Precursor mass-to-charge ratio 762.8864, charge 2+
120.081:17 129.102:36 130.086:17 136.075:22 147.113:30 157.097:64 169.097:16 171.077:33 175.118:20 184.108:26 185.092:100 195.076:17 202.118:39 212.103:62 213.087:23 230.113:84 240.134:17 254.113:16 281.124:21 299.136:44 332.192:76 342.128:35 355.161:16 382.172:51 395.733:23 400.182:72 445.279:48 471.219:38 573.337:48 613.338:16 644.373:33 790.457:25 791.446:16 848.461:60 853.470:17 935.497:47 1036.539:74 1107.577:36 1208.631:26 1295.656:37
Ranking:
1) (cam)-ATSTATSGFAGAIGQK: leaning
Observed mass: 1523.758 Da
Peaks accounted for: 120.081 F immonium, 129.102 y1-18, 130.086 y1-17, 147.113 y1, 202.118 a2, 212.103 b2-18, 230.113 b2, 299.136 b3-18, 332.192 y3, 400.182 b4-18, 445.279 y4, 471.219 b5-18, 573.337 y6, 644.373 y7, 791.446 y8, 848.461 y9, 935.497 y10, 1036.539 y11, 1107.577 y12, 1208.631 y13, 1295.656 y14

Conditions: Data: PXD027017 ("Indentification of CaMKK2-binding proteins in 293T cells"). Taxon: Homo sapiens. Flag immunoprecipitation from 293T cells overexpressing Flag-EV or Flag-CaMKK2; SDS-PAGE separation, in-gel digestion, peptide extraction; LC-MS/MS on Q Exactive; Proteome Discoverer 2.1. Sample details: strain: HEK293T; material: cells; genotype: Flag empty vector; treatment: pull-down control (Flag empty vector); extract: anti-Flag immunoprecipitate. Peptides were produced with trypsin as the protease. Setup: Q Exactive, HCD.